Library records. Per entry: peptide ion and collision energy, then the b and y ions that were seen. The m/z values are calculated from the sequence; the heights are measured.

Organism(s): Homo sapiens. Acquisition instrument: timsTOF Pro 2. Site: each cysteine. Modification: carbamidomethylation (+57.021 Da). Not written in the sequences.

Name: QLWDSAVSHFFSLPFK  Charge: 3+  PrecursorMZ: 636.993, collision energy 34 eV
294.1812 9 y2
391.2340 45 y3
504.3181 100 y4
543.2562 52 b4
555.2925 52 y9++
591.3501 33 y5
604.8268 26 y10++
640.3453 65 y11++
659.8144 73 b11++
683.8613 87 y12++
701.3253 56 b6
738.4185 96 y6
741.3748 82 y13++
800.3937 73 b7
834.4145 59 y14++
885.4869 58 y7
887.4258 43 b8
890.9565 61 y15++
1022.5458 35 y8
1109.5779 48 y9

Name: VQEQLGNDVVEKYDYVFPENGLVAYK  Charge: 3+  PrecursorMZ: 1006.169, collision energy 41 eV
310.1761 33 y2
357.1768 82 b3
381.2133 58 y3
447.2400 29 y8++
480.2816 4 y4
485.2354 39 b4
495.7664 100 y9++
569.3006 41 y10++
598.3195 44 b5
650.3872 42 y6
655.3409 35 b6
670.3463 41 b12++
700.3665 38 y12++
751.8779 43 b13++
764.4301 18 y7
769.3839 22 b7
809.3914 34 b14++
839.4116 30 y14++
884.4108 31 b8
890.9230 46 b15++
893.4727 38 y8
903.4590 27 y15++
940.4573 41 b16++
967.9803 42 y16++
983.4792 27 b9
990.5255 91 y9
1013.9915 53 b17++
1017.5146 52 y17++
1062.5178 33 b18++
1067.0488 30 y18++
1082.5476 30 b10
1124.5623 39 y19++
1137.5939 74 y10
1181.5837 22 y20++
1184.0605 16 b20++
1210.0945 26 y21++
1211.5902 14 b11
1212.5713 13 b21++
1236.6624 28 y11
1266.6365 60 y22++
1269.1134 33 b22++
1330.6658 19 y23++
1395.1870 20 y24++
1502.7485 4 b13
1514.7526 9 y13

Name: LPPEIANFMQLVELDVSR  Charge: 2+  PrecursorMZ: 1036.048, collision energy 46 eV
262.1510 100 y2
437.2395 65 b4
476.2463 92 y4
550.3235 88 b5
589.3304 70 y5
621.3607 48 b6
718.3730 54 y6
817.4414 78 y7
882.4720 71 b8
930.5255 77 y8
1013.5125 64 b9
1141.5710 45 b10
1254.6552 22 b11
1353.7235 26 b12
1521.7729 22 y13

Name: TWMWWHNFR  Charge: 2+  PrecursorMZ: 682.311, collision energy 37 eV
288.1343 52 b2
322.1874 32 y2
419.1747 32 b3
436.2303 35 y3
573.2892 64 y4
605.2541 39 b4
759.3685 72 y5
791.3334 13 b5
928.3923 23 b6
945.4478 100 y6
1042.4352 16 b7
1076.4883 30 y7

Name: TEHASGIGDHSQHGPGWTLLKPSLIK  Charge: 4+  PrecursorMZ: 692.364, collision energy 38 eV
368.1565 78 b3
439.1936 47 b4
460.3130 69 y4
503.2229 94 b10++
506.8419 7 y9++
526.2256 46 b5
557.3657 77 y5
628.3923 56 y11++
685.4607 83 y6
696.3311 38 b7
705.4294 69 y13++
707.8083 31 b14++
773.9589 100 y14++
784.8455 50 b16++
798.5447 59 y7
868.3795 31 b9
881.5042 61 y16++
911.6288 46 y8
928.4089 92 b18++
984.9510 80 b19++
1007.5471 32 y18++
1012.6765 39 y9
1036.0579 57 y19++
1041.4930 68 b20++
1092.5999 38 y20++
1105.5405 46 b21++
1255.7772 54 y11
1357.5880 62 b13

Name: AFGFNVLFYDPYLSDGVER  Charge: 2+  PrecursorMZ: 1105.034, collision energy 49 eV
575.2784 100 y5
636.3140 84 b6
662.3104 70 y6
749.3981 75 b7
896.4665 53 b8
1035.5105 66 y9
1059.5298 45 b9
1150.5375 40 y10
1174.5568 37 b10
1313.6008 84 y11
1460.6692 86 y12

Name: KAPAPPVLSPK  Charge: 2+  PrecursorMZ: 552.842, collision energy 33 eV
368.2292 88 b4
543.3501 73 y5
640.4028 90 y6
661.4032 29 b7
737.4556 100 y7
808.4927 48 y8
861.5193 72 b9
905.5455 37 y9
976.5826 10 y10

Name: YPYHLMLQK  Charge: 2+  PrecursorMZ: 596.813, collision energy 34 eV
388.2554 94 y3
519.2960 52 y4
561.2456 65 b4
632.3800 81 y5
674.3297 75 b5
769.4389 57 y6
805.3702 75 b6
918.4542 81 b7
932.5023 100 y7
1029.5551 73 y8
1046.5128 19 b8